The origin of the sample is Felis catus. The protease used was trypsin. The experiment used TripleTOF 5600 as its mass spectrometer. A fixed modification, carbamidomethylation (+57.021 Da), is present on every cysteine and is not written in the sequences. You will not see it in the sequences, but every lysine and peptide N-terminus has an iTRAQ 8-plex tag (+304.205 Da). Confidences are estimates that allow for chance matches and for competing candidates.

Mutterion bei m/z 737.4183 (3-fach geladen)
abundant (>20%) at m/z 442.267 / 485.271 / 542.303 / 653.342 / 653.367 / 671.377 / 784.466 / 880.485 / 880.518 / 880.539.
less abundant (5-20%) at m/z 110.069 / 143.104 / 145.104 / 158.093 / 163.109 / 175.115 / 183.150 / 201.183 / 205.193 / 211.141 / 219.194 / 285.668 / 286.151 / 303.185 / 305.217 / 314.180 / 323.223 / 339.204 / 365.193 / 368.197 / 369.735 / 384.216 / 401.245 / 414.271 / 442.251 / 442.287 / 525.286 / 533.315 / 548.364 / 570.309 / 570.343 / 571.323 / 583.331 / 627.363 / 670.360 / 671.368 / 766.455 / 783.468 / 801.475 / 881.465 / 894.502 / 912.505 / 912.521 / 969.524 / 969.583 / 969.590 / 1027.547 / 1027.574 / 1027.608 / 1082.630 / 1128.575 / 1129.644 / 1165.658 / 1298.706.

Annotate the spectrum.
| m/z | ion |
|---|---|
| 110.069 | Imm-H |
| 158.093 | y1-NH3+ |
| 183.150 | int PL-CO |
| 211.141 | int PL |
| 285.668 | b2++ |
| 286.151 | y2-NH3+ |
| 339.204 | int PLQ |
| 384.216 | b4-NH3++ |
| 414.271 | a1+ |
| 442.267 | b1+ |
| 485.271 | b6++ |
| 525.286 | y5-NH3+ |
| 542.303 | y5+ |
| 583.331 | b8-H2O++ |
| 653.342 | y6-NH3+ |
| 653.367 | b3-H2O+ |
| 670.360 | y6+ |
| 671.377 | b3+ |
| 766.455 | b4-H2O+ |
| 784.466 | b4+ |
| 880.485 | y8+ |
| 894.502 | b5-H2O+ |
| 912.521 | b5+ |
| 969.524 | b6+ |
| 1027.574 | y9+ |
| 1082.630 | b7+ |
| 1165.658 | b8-H2O+ |
| 1298.706 | y12+ |

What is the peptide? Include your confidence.
- HQTLQGLTFPLQPAAQR (confidence 0.99)

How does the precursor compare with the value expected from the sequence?
Against the calculated m/z of 737.4164, the error is +2.5 ppm.

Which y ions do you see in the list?
y5, y6, y8, y9 and y12.

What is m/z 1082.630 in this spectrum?
The m/z 1082.630 peak is b7+, meaning the first 7 residues (HQTLQGL), charge 1+.

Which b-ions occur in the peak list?
b1, b2, b3, b4, b5, b6 and b7.